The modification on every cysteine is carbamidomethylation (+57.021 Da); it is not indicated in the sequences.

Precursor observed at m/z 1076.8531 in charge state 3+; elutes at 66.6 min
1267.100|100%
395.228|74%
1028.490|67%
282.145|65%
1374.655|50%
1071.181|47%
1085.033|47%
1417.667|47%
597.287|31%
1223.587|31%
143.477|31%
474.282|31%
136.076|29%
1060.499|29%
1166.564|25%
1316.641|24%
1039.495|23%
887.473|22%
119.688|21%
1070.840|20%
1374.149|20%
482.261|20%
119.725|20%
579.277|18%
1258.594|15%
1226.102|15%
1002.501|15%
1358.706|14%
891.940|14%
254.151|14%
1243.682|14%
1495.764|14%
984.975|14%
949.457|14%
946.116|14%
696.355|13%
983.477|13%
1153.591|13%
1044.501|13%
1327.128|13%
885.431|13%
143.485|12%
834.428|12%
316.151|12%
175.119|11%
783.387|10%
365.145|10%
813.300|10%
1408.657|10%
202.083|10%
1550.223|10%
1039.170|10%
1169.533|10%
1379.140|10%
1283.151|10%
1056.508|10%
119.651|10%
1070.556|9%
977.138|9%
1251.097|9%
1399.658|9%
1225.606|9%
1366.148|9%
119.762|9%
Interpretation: AD[Dehydrated]LLSDVSNYISADDTAHDLKDANIDWLR, probability 0.85
Modifications: dehydration on D2; Calculated monoisotopic mass: 3227.5371 Da; Error: +0.1 ppm; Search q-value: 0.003; Precursor neutral mass: 3227.537 Da; Residues the ladder does not order: A1-L3, T16-A17, L20-K21, A23-D26, W27-L28
Peak annotations: 136.076 imm. Y | 175.119 y1 | 202.083 internal-SN | 254.151 a3 | 282.145 b3 | 316.151 internal-LSD | 365.145 internal-SNY | 395.228 b4 | 474.282 y3 | 482.261 b5 | 579.277 b6-H2O | 597.287 b6 | 696.355 b7 | 783.387 b8 | 834.428 y14²⁺ | 887.473 y7 | 891.940 y15²⁺ | 949.457 y16²⁺ | 984.975 y17²⁺ | 1002.501 y8 | 1028.490 y18²⁺ | 1060.499 b10 | 1070.840 p-H2O³⁺ | 1071.181 p-NH3³⁺ | 1085.033 y19²⁺ | 1166.564 y20²⁺ | 1223.587 y21²⁺ | 1243.682 y10 | 1258.594 y22-NH3²⁺ | 1267.100 y22²⁺ | 1316.641 y23²⁺ | 1358.706 y11 | 1374.149 y24²⁺ | 1374.655 y24²⁺ isotope | 1408.657 y25-H2O²⁺ | 1417.667 y25²⁺ | 1495.764 y12

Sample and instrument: The sample originates from Caenorhabditis elegans. Recorded for this sample: treatment: BS3 cross-linking; dose: 0.5 mM BS3; extract: in-gel trypsin digest of cross-linked bands. Digestion was done with trypsin. Which instrument? Orbitrap Ascend.